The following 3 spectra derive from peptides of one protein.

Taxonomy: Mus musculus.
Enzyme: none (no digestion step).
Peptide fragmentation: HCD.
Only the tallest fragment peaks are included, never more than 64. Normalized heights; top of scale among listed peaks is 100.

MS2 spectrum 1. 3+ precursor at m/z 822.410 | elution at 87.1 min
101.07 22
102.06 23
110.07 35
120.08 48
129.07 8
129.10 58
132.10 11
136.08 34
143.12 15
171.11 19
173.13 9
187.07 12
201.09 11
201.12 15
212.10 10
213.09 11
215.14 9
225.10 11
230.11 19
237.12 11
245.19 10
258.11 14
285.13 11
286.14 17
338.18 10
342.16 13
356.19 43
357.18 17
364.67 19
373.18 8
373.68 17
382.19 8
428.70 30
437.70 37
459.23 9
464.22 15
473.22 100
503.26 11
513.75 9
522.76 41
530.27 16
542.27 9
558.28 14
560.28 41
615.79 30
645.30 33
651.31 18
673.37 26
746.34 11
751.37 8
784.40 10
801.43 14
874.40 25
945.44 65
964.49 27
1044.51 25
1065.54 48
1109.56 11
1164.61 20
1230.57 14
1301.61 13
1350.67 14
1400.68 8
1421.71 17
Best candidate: RSGSAADTQAVADAVTYQLGFHSI
Assignment confidence: near certain
Peaks accounted for: 132.10 (y1), 356.19 (y3), 503.26 (y4), 560.28 (y5), 673.37 (y6), 801.43 (y7), 964.49 (y8), 1065.54 (y9), 1164.61 (y10), 1350.67 (y12), 1421.71 (y13), 459.23 (b5), 530.27 (b6), 645.30 (b7), 746.34 (b8), 373.68 (b8²⁺), 874.40 (b9), 437.70 (b9²⁺), 945.44 (b10), 473.22 (b10²⁺), 1044.51 (b11), 522.76 (b11²⁺), 558.28 (b12²⁺), 1230.57 (b13), 615.79 (b13²⁺), 1301.61 (b14), 651.31 (b14²⁺), 1400.68 (b15), 751.37 (b16²⁺), 201.12 (y2-H2O), 338.18 (y3-H2O), 542.27 (y5-H2O), 784.40 (y7-NH3), 364.67 (b8-H2O²⁺), 428.70 (b9-H2O²⁺), 464.22 (b10-H2O²⁺), 513.75 (b11-H2O²⁺), 143.12 (internal AV-CO), 171.11 (internal AV), 187.07 (internal AD), 212.10 (internal TQ-H2O), 225.10 (internal HS), 230.11 (internal TQ), 258.11 (internal AAD), 285.13 (internal FH), 286.14 (internal VAD), 342.16 (internal GFH), 357.18 (internal AVAD), 101.07 (imm(Q)), 110.07 (imm(H)), 120.08 (imm(F)), 136.08 (imm(Y))

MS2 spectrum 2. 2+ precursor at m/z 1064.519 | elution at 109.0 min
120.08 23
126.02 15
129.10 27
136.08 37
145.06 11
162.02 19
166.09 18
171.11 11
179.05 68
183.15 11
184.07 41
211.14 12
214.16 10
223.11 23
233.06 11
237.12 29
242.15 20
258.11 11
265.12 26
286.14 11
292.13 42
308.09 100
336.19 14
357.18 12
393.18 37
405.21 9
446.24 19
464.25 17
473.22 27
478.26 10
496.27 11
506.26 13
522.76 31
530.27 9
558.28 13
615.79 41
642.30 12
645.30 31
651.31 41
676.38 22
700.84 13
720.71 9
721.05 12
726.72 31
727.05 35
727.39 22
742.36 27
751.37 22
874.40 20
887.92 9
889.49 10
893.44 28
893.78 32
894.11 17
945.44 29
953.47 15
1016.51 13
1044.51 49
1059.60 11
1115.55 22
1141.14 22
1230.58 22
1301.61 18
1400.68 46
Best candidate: RSGSAADTQAVADAVTYQLGF
Assignment confidence: near certain
Peaks accounted for: 166.09 (y1), 223.11 (y2), 336.19 (y3), 464.25 (y4), 530.27 (b6), 645.30 (b7), 874.40 (b9), 945.44 (b10), 473.22 (b10²⁺), 1044.51 (b11), 522.76 (b11²⁺), 1115.55 (b12), 558.28 (b12²⁺), 1230.58 (b13), 615.79 (b13²⁺), 1301.61 (b14), 651.31 (b14²⁺), 1400.68 (b15), 700.84 (b15²⁺), 751.37 (b16²⁺), 953.47 (b19²⁺), 446.24 (y4-H2O), 642.30 (b14-H2O²⁺), 742.36 (b16-H2O²⁺), 887.92 (b18-H2O²⁺), 1016.51 (a11), 145.06 (internal SG), 171.11 (internal AV), 214.16 (internal QL-CO), 237.12 (internal TY-CO), 242.15 (internal QL), 258.11 (internal AAD), 265.12 (internal TY), 286.14 (internal VAD), 292.13 (internal YQ), 357.18 (internal AVAD), 393.18 (internal TYQ), 405.21 (internal YQL), 506.26 (internal TYQL), 120.08 (imm(F)), 136.08 (imm(Y))

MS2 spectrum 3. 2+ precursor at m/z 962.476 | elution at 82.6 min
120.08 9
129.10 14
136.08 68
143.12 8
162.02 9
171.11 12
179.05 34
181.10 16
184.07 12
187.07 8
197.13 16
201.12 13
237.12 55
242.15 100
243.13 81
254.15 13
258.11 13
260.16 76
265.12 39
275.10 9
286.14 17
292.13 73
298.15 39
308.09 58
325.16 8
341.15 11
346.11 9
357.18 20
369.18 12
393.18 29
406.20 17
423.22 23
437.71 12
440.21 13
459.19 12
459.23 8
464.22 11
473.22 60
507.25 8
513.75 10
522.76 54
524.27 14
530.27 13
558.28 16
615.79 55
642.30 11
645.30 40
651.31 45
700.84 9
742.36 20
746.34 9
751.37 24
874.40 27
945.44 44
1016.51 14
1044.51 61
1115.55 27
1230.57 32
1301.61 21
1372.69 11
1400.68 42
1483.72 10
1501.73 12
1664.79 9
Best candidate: RSGSAADTQAVADAVTYQL
Assignment confidence: near certain
Peaks accounted for: 260.16 (y2), 423.22 (y3), 524.27 (y4), 459.23 (b5), 530.27 (b6), 645.30 (b7), 746.34 (b8), 874.40 (b9), 437.71 (b9²⁺), 945.44 (b10), 473.22 (b10²⁺), 1044.51 (b11), 522.76 (b11²⁺), 1115.55 (b12), 558.28 (b12²⁺), 1230.57 (b13), 615.79 (b13²⁺), 1301.61 (b14), 651.31 (b14²⁺), 1400.68 (b15), 700.84 (b15²⁺), 1501.73 (b16), 751.37 (b16²⁺), 1664.79 (b17), 242.15 (y2-H2O), 243.13 (y2-NH3), 406.20 (y3-NH3), 507.25 (y4-NH3), 464.22 (b10-H2O²⁺), 513.75 (b11-H2O²⁺), 642.30 (b14-H2O²⁺), 1483.72 (b16-H2O), 742.36 (b16-H2O²⁺), 1016.51 (a11), 1372.69 (a15), 143.12 (internal AV-CO), 171.11 (internal AV), 187.07 (internal AD), 201.12 (internal VT), 237.12 (internal TY-CO), 258.11 (internal AAD), 265.12 (internal TY), 286.14 (internal VAD), 292.13 (internal YQ), 357.18 (internal AVAD), 393.18 (internal TYQ), 136.08 (imm(Y))

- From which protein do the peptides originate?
  Proteasome subunit beta type-6 (Psmb6, Q60692).

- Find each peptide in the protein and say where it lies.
  RSGSAADTQAVADAVTYQL (78-96), RSGSAADTQAVADAVTYQLGF (78-98), RSGSAADTQAVADAVTYQLGFHSI (78-101).

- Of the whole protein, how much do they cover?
  24 of 238 residues; coverage 10%.